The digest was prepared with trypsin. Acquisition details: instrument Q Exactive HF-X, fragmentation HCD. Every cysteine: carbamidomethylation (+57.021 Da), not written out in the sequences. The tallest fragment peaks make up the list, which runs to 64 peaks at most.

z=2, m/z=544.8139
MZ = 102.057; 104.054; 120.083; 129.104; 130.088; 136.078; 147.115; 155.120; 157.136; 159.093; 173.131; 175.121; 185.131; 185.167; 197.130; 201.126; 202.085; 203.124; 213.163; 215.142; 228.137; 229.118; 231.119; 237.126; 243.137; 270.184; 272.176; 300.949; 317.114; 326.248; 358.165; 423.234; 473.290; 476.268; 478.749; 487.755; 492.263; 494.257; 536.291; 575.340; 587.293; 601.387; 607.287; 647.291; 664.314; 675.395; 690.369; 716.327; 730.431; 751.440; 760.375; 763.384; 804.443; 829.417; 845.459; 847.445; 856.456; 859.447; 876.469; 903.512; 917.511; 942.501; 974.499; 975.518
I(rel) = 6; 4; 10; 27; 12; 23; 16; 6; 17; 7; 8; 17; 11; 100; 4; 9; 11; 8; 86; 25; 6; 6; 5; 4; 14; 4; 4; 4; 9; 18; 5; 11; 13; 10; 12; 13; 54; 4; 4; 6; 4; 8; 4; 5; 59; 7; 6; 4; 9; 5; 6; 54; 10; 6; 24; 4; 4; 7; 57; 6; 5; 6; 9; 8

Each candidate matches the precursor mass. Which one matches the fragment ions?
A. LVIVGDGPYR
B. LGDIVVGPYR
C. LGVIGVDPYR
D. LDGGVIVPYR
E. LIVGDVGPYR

A
Compare the matched b and y ions: 9 for A, 4 for B, 4 for C, 4 for D and 6 for E.

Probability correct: 99%
What each peak is: imm. Y at 136.078, y1 at 175.121, a2 at 185.167, b2 at 213.163, int. IVG at 270.184, b3 at 326.248, y4 at 492.263, y5 at 607.287, y6-NH3 at 647.291, y6 at 664.314, b8 at 751.440, y7 at 763.384, y8-NH3 at 859.447, y8 at 876.469